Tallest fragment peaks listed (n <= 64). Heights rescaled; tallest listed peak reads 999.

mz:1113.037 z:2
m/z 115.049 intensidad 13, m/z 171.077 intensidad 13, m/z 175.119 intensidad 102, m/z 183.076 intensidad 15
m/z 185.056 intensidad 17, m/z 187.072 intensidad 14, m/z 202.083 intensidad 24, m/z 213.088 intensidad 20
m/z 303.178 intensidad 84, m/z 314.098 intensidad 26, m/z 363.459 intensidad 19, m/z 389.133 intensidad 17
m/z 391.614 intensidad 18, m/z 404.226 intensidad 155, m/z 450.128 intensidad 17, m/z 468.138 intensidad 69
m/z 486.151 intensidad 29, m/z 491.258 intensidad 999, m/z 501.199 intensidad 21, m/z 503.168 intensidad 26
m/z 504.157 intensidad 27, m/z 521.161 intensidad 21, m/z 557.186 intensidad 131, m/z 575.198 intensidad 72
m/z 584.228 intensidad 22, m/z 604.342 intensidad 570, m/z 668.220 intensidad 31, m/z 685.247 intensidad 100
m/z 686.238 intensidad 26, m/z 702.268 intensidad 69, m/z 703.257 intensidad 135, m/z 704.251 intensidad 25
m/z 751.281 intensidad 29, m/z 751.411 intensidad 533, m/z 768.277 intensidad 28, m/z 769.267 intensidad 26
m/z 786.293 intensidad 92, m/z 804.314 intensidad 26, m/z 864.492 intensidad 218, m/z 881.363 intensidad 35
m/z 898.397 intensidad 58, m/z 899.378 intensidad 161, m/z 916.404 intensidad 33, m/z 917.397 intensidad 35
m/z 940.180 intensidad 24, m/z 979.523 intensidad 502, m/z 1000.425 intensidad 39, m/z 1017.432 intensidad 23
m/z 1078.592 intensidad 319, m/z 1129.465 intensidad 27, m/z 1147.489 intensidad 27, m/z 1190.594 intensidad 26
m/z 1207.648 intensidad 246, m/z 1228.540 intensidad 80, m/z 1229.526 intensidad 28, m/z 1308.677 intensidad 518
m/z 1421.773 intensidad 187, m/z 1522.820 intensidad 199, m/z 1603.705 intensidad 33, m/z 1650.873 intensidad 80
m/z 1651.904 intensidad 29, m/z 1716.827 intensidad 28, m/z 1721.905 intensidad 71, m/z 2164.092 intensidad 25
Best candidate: N[+0.9840]SEGDAQTLTEVDLFISTQR
P(correct): 99%
Could also be: none found
Mods: deamidation on N1; Formula: C93H149N25O38; Calculated monoisotopic mass: 2224.0495 Da; Intensity explained: 89%; Backbone bonds with an ion: 16 of 19; From protein: Amyloid-beta A4 precursor protein-binding family A member 2 (APBA2, Q99767); Location: 418-437; Protein's organism: Homo sapiens; Neutral mass: 2224.059 Da; Stretches of unproven order: N1-G4
Peak annotations: {"175.119": "y1", "303.178": "y2", "404.226": "y3", "491.258": "y4", "604.342": "y5", "751.411": "y6", "864.492": "y7", "979.523": "y8", "1078.592": "y9", "1207.648": "y10", "1308.677": "y11", "1421.773": "y12", "1522.820": "y13", "1650.873": "y14", "1721.905": "y15", "389.133": "b4", "504.157": "b5", "575.198": "b6", "703.257": "b7", "804.314": "b8", "917.397": "b9", "1147.489": "b11", "1190.594": "y10-NH3", "185.056": "b2-H2O", "314.098": "b3-H2O", "486.151": "b5-H2O", "557.186": "b6-H2O", "685.247": "b7-H2O", "686.238": "b7-NH3", "786.293": "b8-H2O", "899.378": "b9-H2O", "1000.425": "b10-H2O", "1129.465": "b11-H2O", "1228.540": "b12-H2O", "1229.526": "b12-NH3", "1603.705": "b15-H2O", "1716.827": "b16-H2O", "187.072": "int(EG)"}

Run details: Source organism: Homo sapiens. Fragmentation method: HCD.